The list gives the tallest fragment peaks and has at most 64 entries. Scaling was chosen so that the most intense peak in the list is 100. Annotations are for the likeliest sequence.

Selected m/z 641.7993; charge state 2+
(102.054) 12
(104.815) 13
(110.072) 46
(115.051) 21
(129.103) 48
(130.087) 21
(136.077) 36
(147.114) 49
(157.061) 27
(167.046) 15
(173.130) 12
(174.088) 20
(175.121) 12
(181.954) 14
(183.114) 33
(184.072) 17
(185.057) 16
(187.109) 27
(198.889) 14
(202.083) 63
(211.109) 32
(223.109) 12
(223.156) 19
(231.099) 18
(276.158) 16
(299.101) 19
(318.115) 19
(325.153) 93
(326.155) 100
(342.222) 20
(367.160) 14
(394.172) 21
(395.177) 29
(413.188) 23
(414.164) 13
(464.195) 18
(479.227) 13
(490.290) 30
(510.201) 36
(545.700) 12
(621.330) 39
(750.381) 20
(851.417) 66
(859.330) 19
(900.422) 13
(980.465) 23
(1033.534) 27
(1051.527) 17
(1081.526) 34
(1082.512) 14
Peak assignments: y1 at 147.114, y2 at 276.158, y4 at 490.290, y5 at 621.330, y6 at 750.381, y7 at 851.417, y8 at 980.465, b2 at 202.083, y1-H2O at 129.103, y1-NH3 at 130.087, b2-H2O at 184.072, b2-NH3 at 185.057, b4-H2O at 414.164, a2 at 174.088, imm. E at 102.054
Putative peptide: SNTETEMTLEK
Probability: 99%
Close rivals: n/a
Mods: none
Formula: C51H87N13O23S
Calculated monoisotopic mass: 1281.5758 Da
Bonds covered: 8 of 10
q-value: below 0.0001
Stretches of unproven order: S1-N2, T8-L9

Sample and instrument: This sample is of Saccharomyces cerevisiae origin. Sample details: material: mitochondria; genotype: wild type; method: Orbitrap Exploris 480, DDA positive mode. Digestion enzyme: trypsin. The fragmentation method was HCD.